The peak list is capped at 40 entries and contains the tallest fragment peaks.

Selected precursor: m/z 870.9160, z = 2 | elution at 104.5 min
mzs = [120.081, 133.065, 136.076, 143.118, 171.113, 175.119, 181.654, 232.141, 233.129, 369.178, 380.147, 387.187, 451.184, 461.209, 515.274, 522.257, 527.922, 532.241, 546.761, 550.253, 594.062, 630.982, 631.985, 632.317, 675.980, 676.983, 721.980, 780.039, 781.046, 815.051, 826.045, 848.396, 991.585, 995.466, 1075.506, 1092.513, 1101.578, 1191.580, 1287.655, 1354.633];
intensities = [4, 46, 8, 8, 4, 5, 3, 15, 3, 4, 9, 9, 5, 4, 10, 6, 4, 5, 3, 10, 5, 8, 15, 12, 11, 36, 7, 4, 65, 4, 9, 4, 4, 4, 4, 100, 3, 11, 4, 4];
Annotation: 120.08 [imm F] | 136.08 [imm Y] | 143.12 [a2] | 171.11 [b2] | 175.12 [y1] | 232.14 [y2] | 369.18 [b4-H2O] | 380.15 [int(TDY)] | 387.19 [b4] | 522.26 [a5] | 532.24 [b5-H2O] | 546.76 [y9++] | 550.25 [b5] | 632.32 [y5] | 848.40 [y7] | 995.47 [y8] | 1092.51 [y9] | 1191.58 [y10] | 1354.63 [y11]
Sequence: AVTDYVPFTDWVDGR - 99%
Elemental formula: C80H113N19O25 | Calculated mass: 1739.8155 Da | Mass error: +1.1 ppm | Intensity explained: 47% | Backbone bonds with an ion: 9 of 14 | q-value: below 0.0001 | From protein: Glutamate--cysteine ligase EgtA (egtA, P9WPK7) | Location: 270-284 | Species: Mycobacterium tuberculosis | Precursor neutral mass: 1739.817 Da

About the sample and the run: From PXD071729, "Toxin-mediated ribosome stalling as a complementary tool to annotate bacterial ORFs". Origin (species): Mycobacterium tuberculosis H37Rv. Peptides were generated by digestion with trypsin. MS/MS acquired on Orbitrap Eclipse.